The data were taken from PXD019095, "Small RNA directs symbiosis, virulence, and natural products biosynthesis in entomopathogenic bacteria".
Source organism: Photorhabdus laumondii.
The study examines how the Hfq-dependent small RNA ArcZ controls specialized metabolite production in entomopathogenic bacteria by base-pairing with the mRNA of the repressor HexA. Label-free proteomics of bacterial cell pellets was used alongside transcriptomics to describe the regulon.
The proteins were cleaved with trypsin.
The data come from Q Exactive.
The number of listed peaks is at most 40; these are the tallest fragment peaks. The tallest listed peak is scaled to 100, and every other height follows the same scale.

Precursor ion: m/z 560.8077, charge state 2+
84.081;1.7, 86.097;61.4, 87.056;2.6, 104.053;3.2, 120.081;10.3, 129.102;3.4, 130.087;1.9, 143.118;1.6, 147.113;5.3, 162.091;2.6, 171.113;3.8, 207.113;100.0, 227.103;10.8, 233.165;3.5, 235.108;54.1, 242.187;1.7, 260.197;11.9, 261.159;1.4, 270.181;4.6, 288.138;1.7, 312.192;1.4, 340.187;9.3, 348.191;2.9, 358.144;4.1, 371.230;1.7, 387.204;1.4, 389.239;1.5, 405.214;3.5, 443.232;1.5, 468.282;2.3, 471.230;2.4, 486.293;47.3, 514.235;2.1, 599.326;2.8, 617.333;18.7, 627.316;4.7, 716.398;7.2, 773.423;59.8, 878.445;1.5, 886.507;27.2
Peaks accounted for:
imm(K-17): 84.081
imm(L/I): 86.097
imm(M): 104.053
imm(F): 120.081
y1-18: 129.102
y1-17: 130.087
internal IG-28: 143.118
y1: 147.113
internal IG: 171.113
a2: 207.113
internal PE: 227.103
internal FI-28: 233.165
b2: 235.108
y2-18: 242.187
y2: 260.197
internal FI: 261.159
internal IGV: 270.181
internal GVM: 288.138
internal PEI: 340.187
b3: 348.191
internal MPE: 358.144
y3-18: 371.230
y3: 389.239
b4: 405.214
y4-18: 468.282
internal MPEI: 471.230
y4: 486.293
y5-18: 599.326
y5: 617.333
y6: 716.398
y7: 773.423
y8: 886.507
Possible identities:
1. SFIGVMPEIK (99%)
Modified residues: none
Formula: C52H85N11O14S
Calculated monoisotopic mass: 1119.5998 Da
Precursor mass error: +0.9 ppm
Bond coverage: 8 of 9
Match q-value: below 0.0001
Protein: (4S)-4-hydroxy-5-phosphonooxypentane-2,3-dione isomerase (lsrG, Q7N2D5)
Protein positions: 90-99
Precursor neutral mass: 1119.601 Da
Residues the ladder does not order: S1-F2